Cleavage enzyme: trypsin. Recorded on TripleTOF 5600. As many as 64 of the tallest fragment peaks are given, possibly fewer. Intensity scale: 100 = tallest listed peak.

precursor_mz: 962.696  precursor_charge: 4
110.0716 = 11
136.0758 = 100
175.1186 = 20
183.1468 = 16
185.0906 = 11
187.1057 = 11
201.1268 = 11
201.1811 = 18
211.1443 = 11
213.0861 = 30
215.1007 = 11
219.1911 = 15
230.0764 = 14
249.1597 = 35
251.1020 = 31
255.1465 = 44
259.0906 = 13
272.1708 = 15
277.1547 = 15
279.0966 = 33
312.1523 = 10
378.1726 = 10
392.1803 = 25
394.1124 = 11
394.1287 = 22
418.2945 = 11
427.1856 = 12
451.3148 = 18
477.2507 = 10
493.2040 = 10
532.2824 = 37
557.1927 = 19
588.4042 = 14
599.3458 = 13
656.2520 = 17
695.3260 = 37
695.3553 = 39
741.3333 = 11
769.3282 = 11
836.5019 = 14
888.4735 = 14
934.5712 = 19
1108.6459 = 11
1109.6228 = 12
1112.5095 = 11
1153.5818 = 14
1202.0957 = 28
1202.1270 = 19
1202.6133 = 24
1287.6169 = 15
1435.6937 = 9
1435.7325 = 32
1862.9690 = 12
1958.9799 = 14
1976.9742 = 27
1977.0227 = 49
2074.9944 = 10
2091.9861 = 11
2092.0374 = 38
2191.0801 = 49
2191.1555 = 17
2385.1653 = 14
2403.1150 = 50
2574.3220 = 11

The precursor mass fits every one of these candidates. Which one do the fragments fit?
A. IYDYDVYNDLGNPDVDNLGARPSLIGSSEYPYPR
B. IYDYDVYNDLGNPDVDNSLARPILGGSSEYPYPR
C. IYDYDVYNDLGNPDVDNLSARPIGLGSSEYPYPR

Best fit: B
The b and y ions that match come to 14 for A, 17 for B and 15 for C.

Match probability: 0.99
Explained peaks:
* 136.0758 = Y immonium
* 175.1186 = y_1
* 183.1468 = int PI-CO
* 185.0906 = int PD-CO
* 187.1057 = int DV-CO
* 211.1443 = int PI
* 213.0861 = int PD
* 215.1007 = int DV
* 230.0764 = int ND
* 249.1597 = a_2
* 251.1020 = int YD-CO
* 255.1465 = y_2-NH3
* 272.1708 = y_2
* 277.1547 = b_2
* 279.0966 = int YD
* 312.1523 = int PDV
* 392.1803 = b_3
* 532.2824 = y_4
* 695.3553 = y_5
* 769.3282 = b_6
* 888.4735 = y_16^2+
* 1112.5095 = y_10
* 1153.5818 = y_21^2+
* 1202.0957 = y_22^2+
* 1287.6169 = y_24^2+
* 1435.7325 = y_13
* 1862.9690 = y_17
* 1958.9799 = y_18-H2O
* 1977.0227 = y_18
* 2074.9944 = y_19-NH3
* 2092.0374 = y_19
* 2191.0801 = y_20
* 2385.1653 = y_22-H2O